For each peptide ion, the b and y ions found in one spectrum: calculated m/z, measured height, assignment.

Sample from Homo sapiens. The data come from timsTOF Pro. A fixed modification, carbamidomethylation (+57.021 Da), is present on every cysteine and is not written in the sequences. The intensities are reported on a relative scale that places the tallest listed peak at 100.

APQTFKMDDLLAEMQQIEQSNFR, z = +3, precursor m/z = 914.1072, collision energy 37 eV
436.230	46	y3
523.262	81	y4
574.276	100	b10^2+
575.286	54	y9^2+
630.818	50	b11^2+
640.806	52	y10^2+
651.321	36	y5
666.337	50	b12^2+
673.367	40	b6
705.328	52	y11^2+
730.858	78	b13^2+
740.846	58	y12^2+
780.363	77	y6
796.378	41	b14^2+
860.408	47	b15^2+
893.448	60	y7
911.444	46	y15^2+
980.979	22	b17^2+
1021.506	28	y8
1045.500	56	b18^2+
1109.530	14	b19^2+
1149.565	39	y9
1153.046	50	b20^2+
1260.629	24	b11
1280.605	15	y10
1409.648	13	y11

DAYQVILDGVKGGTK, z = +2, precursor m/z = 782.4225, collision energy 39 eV
350.135	82	b3
362.203	21	y4
478.193	47	b4
490.298	64	y5
577.262	100	b5
589.367	54	y6
646.388	59	y7
690.346	51	b6
761.415	53	y8
803.430	37	b7
874.499	78	y9
975.478	31	b9
987.583	39	y10
1086.652	55	y11
1214.710	7	y12

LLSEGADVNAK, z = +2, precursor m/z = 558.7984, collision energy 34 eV
431.261	48	y4
546.288	55	y5
674.347	100	y7
785.404	15	b8
803.389	47	y8
890.421	48	y9
1003.505	58	y10

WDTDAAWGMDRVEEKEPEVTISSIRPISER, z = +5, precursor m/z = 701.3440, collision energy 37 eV
403.161	39	b3
435.761	35	y7^2+
479.277	61	y8^2+
518.188	12	b4
522.793	75	y9^2+
579.336	57	y10^2+
601.330	26	y5
629.859	41	y11^2+
679.394	100	y12^2+
743.915	45	y13^2+
792.441	76	y14^2+
856.963	32	y15^2+
985.531	53	y17^2+
1050.053	42	y18^2+
1099.587	24	y19^2+

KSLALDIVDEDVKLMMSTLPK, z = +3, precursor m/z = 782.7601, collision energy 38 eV
244.166	84	y2
357.250	90	y3
513.340	50	b5
524.798	93	y9^2+
545.329	47	y5
574.333	45	y10^2+
628.366	36	b6
741.451	75	b7
807.410	72	y7
840.519	75	b8
920.494	17	y8
955.546	64	b9
1009.531	50	y18^2+
1066.073	100	y19^2+
1100.584	40	b20^2+
1109.589	88	y20^2+
1298.684	20	b12

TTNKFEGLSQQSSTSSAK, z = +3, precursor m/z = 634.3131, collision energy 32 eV
389.690	85	b7^2+
392.214	69	y4
445.241	61	b4
446.232	27	b8^2+
493.262	100	y5
505.741	52	y10^2+
580.294	60	y6
592.309	69	b5
667.326	90	y7
721.352	40	b6
778.373	49	b7
795.384	79	y8
891.457	36	b8
923.443	77	y9
1010.475	16	y10
1509.718	7	b14

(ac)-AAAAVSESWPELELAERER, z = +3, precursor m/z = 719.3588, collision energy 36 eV
256.129	64	b3
327.166	48	b4
426.235	53	b5
621.328	64	y10^2+
714.367	54	y11^2+
757.884	59	y12^2+
773.426	62	y6
822.405	41	y13^2+
865.921	100	y14^2+
902.469	48	y7
915.455	46	y15^2+
950.974	62	y16^2+
986.492	58	y17^2+
1241.648	23	y10

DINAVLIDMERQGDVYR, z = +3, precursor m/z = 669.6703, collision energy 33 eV
414.198	100	b4
437.251	26	y3
577.275	56	y9^2+
634.788	50	y10^2+
691.330	83	y11^2+
747.872	79	y12^2+
797.406	63	y13^2+
832.925	79	y14^2+
889.946	69	y15^2+

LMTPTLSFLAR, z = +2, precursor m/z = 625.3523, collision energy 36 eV
245.132	22	b2
346.180	22	b3
359.240	13	y3
506.309	30	y4
593.341	100	y5
706.425	15	y6
807.472	20	y7
904.525	49	y8
1005.573	13	y9
1136.613	6	y10

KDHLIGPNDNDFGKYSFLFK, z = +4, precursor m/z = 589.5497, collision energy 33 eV
294.181	64	y2
381.188	43	b3
494.272	66	b4
554.334	33	y4
607.356	43	b5
610.289	100	b11^2+
641.366	61	y5
664.378	49	b6
740.859	64	y12^2+
761.430	66	b7
804.429	28	y6
846.407	77	y14^2+
989.545	46	y8

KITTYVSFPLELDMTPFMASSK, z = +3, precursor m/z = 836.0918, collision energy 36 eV
321.177	63	y3
384.191	98	y7^2+
392.214	56	y4
444.282	84	b4
519.287	100	b9^2+
523.254	90	y5
670.323	76	y6
706.413	43	b6
767.376	56	y7
783.881	67	y14^2+
793.445	38	b7
868.423	49	y8
870.450	90	b15^2+
918.976	43	b16^2+
940.514	47	b8
999.464	37	y9
1114.491	58	y10
1150.651	16	b10
1227.575	8	y11
1279.693	17	b11
1469.701	20	y13